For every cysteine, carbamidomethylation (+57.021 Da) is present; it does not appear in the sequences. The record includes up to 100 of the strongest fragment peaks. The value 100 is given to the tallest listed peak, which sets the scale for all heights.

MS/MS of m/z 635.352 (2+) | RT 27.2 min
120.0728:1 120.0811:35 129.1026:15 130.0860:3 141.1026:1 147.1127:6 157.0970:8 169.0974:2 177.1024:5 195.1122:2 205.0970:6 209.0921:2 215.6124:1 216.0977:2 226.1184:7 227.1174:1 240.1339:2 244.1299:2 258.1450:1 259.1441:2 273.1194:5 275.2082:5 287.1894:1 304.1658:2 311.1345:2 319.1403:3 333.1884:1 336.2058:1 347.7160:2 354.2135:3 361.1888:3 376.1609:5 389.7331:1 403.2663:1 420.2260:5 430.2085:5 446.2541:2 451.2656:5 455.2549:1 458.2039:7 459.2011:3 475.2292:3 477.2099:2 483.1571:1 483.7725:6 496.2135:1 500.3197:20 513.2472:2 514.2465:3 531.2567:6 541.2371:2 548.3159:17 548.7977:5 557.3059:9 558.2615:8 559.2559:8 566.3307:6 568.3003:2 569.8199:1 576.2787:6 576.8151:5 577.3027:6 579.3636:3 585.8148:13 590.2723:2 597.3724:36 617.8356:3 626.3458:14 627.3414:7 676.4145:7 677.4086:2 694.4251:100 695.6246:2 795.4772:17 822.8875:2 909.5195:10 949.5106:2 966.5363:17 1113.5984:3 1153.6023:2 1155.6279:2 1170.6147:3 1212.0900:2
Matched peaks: Imm-F (120.0811), a2 (129.1026), y1-NH3 (130.0860), y1 (147.1127), b2 (157.0970), int. GF-CO (177.1024), int. PP (195.1122), int. GF (205.0970), int. NT (216.0977), int. PQ (226.1184), int. GNT (273.1194), y2 (275.2082), b3 (304.1658), int. FGN (319.1403), y6^2+ (347.7160), int. PQK (354.2135), b4 (361.1888), int. GFGN (376.1609), y3 (403.2663), int. PPPQ (420.2260), y8-H2O^2+ (446.2541), int. PPQK (451.2656), b5-NH3 (458.2039), b5 (475.2292), y9^2+ (483.7725), y4 (500.3197), int. PPPQK (548.3159), y10-NH3^2+ (548.7977), y10^2+ (557.3059), b6-H2O (558.2615), b6-NH3 (559.2559), b6 (576.2787), y11-H2O^2+ (576.8151), y11-NH3^2+ (577.3027), y11^2+ (585.8148), y5 (597.3724), p-H2O^2+ (626.3458), y6 (694.4251), y7 (795.4772), y8 (909.5195), y9-NH3 (949.5106), y9 (966.5363), y10 (1113.5984), y11-NH3 (1153.6023)
Ranking: {"VGFGNTPPPQKK": "high, 99%"}
Molecular formula: C58H92N16O16
Monoisotopic mass: 1268.6877 Da
Source protein: ADP-ribosylation factor GTPase-activating protein 1 (ARFGAP1, Q8N6T3)
Residues: 184-195
Organism: Homo sapiens
Measured neutral mass: 1268.689 Da
Order not shown by the fragments: none

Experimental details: Taxon: Homo sapiens. Fragmentation: HCD.